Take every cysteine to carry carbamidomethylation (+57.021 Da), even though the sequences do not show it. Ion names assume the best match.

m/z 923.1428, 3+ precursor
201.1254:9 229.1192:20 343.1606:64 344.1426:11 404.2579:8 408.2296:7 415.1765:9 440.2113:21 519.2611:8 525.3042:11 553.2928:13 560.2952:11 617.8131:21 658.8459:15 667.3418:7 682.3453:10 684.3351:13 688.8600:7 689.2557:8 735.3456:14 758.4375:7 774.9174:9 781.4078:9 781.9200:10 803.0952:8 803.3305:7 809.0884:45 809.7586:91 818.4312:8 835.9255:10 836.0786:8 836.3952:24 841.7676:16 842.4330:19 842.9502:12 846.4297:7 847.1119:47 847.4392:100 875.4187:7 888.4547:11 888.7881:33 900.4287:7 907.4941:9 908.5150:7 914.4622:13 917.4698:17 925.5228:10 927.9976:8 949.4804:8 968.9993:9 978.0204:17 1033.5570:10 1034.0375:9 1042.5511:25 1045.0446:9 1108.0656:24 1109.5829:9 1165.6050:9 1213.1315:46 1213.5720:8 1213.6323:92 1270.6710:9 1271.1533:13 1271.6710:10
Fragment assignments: {"404.26": "y3", "735.35": "y6", "836.40": "y7", "949.48": "y8", "560.30": "y10(2+)", "688.86": "y13(2+)", "842.43": "y16(2+)", "978.02": "y19(2+)", "1042.55": "y20(2+)", "1108.07": "y21(2+)", "1213.13": "y23(2+)", "809.09": "y23(3+)", "229.12": "b2", "343.16": "b3", "440.21": "b4", "553.29": "b5", "684.34": "b6", "781.41": "b15(2+)", "969.00": "y19-H2O(2+)", "1033.56": "y20-H2O(2+)", "1034.04": "y20-NH3(2+)", "201.13": "a2", "525.30": "a5", "917.47": "prec-NH3(3+)", "1213.63": "y23(2+) isotope"}
ID: DINPLMETGIHGIAVSGIITESDEKK - 0.99
Mods: none
Mass error: -1.6 ppm
Cleavages seen: 14 of 25
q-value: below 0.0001
Precursor neutral mass: 2766.407 Da
Order not fixed by the main ion series: D1-I2, T8-I10, H11-I13, A14-V15, G17-I18, E21-D23, E24-K26

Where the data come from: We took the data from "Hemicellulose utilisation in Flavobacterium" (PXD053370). The sample was obtained from Flavobacterium sp. F52. Experimental condition: strain: DSM2064 (UW101); material: whole cells; medium: minimal A medium with xyloglucan. Cleavage enzyme: trypsin. The instrument used was Orbitrap Fusion.